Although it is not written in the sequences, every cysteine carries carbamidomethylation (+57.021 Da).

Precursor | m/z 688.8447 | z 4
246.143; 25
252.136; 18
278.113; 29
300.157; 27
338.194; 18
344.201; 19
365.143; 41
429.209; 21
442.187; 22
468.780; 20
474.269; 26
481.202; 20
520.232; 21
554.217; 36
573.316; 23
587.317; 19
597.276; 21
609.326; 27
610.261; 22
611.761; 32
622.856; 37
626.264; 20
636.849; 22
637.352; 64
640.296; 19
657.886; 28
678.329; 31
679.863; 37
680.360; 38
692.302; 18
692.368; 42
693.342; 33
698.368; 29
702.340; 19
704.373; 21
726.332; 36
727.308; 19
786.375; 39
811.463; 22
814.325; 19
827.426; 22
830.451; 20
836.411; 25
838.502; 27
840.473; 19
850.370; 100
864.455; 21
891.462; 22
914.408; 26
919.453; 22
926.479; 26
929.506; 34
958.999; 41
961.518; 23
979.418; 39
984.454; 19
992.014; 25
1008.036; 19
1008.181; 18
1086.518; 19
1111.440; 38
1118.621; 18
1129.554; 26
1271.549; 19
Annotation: 678.33 (y5); 850.37 (y7); 979.42 (y8); 692.30 (y12²⁺); 929.51 (b8); 587.32 (b10²⁺); 636.85 (b11²⁺); 786.38 (y7-CH4SO); 481.20 (y8-H2O²⁺); 1086.52 (b20-NH3²⁺)
Best match: VGYNPDK[+42.0470]IPFVPISGFEGDNM[+15.9949]IER
Chance of being right: 35%

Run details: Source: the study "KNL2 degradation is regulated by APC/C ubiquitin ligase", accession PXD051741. Organism: Arabidopsis thaliana. Sample conditions: extract: IgG bead affinity purification, in-gel tryptic digest. Cleaved with trypsin. Data acquired on maXis.